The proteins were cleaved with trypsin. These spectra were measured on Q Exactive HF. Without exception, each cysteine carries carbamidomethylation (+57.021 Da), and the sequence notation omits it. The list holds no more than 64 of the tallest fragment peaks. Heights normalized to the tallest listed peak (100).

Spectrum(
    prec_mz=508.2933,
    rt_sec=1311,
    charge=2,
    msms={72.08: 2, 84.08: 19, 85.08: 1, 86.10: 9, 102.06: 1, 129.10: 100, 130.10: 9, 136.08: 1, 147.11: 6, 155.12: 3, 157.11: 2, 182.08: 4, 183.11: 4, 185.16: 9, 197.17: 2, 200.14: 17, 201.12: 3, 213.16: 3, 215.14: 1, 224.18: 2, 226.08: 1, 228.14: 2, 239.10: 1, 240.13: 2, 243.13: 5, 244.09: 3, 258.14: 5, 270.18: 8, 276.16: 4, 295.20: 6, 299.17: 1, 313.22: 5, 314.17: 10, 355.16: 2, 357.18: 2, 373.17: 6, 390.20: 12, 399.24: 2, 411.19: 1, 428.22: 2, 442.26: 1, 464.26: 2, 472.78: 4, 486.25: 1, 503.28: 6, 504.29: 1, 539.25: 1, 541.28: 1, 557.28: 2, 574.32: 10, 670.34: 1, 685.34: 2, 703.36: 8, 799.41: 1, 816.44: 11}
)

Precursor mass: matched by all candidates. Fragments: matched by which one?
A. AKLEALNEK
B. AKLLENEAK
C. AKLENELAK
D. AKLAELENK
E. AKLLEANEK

A
Matching the b and y ions to the spectrum gives 11 for A, 6 for B, 9 for C, 8 for D and 8 for E.

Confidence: confident
Ion assignments:
  84.08 imm. K-NH3
  85.08 imm. K-NH3 isotope
  86.10 imm. L/I
  102.06 imm. E
  129.10 y_1-H2O+
  147.11 y_1+
  183.11 b_2-NH3+
  200.14 b_2+
  258.14 y_2-H2O+
  276.16 y_2+
  299.17 internal ALN
  313.22 b_3+
  357.18 internal LNE
  373.17 y_3-NH3+
  390.20 y_3+
  442.26 b_4+
  464.26 y_8-NH3++
  472.78 y_8++
  503.28 y_4+
  574.32 y_5+
  685.34 y_6-H2O+
  703.36 y_6+
  799.41 y_7-NH3+
  816.44 y_7+